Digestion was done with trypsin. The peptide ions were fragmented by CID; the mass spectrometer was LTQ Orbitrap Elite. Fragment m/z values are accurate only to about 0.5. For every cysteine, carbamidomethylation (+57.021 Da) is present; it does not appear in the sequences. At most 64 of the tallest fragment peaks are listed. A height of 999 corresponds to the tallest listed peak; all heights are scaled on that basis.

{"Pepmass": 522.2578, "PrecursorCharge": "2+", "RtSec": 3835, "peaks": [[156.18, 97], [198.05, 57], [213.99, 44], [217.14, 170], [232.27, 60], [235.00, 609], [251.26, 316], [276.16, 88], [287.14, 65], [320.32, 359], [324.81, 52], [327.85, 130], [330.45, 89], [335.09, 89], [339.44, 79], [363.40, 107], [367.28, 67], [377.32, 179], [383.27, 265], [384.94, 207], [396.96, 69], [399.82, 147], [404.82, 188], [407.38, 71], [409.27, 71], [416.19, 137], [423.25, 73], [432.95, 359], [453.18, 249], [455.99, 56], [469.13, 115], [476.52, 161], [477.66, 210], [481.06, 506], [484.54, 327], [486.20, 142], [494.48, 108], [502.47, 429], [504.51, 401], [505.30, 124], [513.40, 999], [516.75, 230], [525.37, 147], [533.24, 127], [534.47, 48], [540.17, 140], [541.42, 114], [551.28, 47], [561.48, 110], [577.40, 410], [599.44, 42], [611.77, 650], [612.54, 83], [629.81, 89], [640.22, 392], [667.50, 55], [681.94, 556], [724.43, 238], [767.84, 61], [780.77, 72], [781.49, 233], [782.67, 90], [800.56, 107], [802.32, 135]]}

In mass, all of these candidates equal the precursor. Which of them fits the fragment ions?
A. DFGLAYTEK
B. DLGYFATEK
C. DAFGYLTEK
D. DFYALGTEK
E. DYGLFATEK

A, i.e. DFGLAYTEK.

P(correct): 99%
Peak annotations: 235.00: a2+ | 276.16: y2+ | 320.32: b3+ | 377.32: y3+ | 486.20: b5-H2O+ | 504.51: b5+ | 513.40: precursor-H2O++ | 667.50: b6+ | 724.43: y6+ | 781.49: y7+ | 782.67: y7+ iso1